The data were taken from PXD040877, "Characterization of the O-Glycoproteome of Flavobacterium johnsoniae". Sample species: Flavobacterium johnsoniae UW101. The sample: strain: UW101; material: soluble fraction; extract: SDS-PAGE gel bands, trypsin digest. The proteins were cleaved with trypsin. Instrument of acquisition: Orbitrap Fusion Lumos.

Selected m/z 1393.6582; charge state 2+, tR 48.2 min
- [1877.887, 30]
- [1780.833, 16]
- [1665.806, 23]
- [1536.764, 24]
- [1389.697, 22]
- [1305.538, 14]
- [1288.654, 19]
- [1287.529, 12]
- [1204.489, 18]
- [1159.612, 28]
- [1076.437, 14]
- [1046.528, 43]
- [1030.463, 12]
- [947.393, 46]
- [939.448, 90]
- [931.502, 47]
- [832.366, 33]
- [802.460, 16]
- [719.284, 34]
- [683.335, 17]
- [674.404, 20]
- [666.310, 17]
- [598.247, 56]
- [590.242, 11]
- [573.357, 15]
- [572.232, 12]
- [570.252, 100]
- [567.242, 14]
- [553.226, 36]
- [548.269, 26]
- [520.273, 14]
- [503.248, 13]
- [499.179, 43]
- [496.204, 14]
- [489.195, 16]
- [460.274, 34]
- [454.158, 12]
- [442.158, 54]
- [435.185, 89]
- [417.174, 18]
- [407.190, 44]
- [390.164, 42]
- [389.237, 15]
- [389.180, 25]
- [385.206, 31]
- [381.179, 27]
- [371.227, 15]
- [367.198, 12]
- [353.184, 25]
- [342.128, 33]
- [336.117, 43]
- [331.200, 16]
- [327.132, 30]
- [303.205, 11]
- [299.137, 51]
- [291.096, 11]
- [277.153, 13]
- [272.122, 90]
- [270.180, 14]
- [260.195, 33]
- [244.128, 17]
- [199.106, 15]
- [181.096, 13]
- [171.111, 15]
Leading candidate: YYDGVIPTPN(deam)EFTEIDEQTLAELK
Assignment confidence: 98%
PTMs: deamidation on N10 | Molecular formula: C126H188N26O45 | Monoisotopic mass: 2785.3222 Da | Mass error: -7.3 ppm | Share of listed intensity explained: 65% | Source protein: Methionine--tRNA ligase (metG, A5FLM7) | Residues: 408-431 | Protein's organism: Flavobacterium johnsoniae | Order not fixed by the main ion series: I6-T8, L23-K24
Marked peaks: y2 at 260.195; GVI internal at 270.180; DGV internal at 272.122; a2 at 299.137; b2 at 327.132; YDG internal at 336.117; PN(deam)E internal at 342.128; y3-H2O at 371.227; DGVI internal at 385.206; y3 at 389.237; YDGV internal at 435.185; b3 at 442.158; y4 at 460.274; PN(deam)EF internal at 489.195; b4 at 499.179; a5 at 570.252; y5 at 573.357; PN(deam)EFT internal at 590.242; b5 at 598.247; y6 at 674.404; PN(deam)EFTE internal at 719.284; y7 at 802.460; y8 at 931.502; y16²⁺ at 939.448; y9 at 1046.528; y10 at 1159.612; y11 at 1288.654; y12 at 1389.697; y13 at 1536.764; y14 at 1665.806; y15 at 1780.833; y16 at 1877.887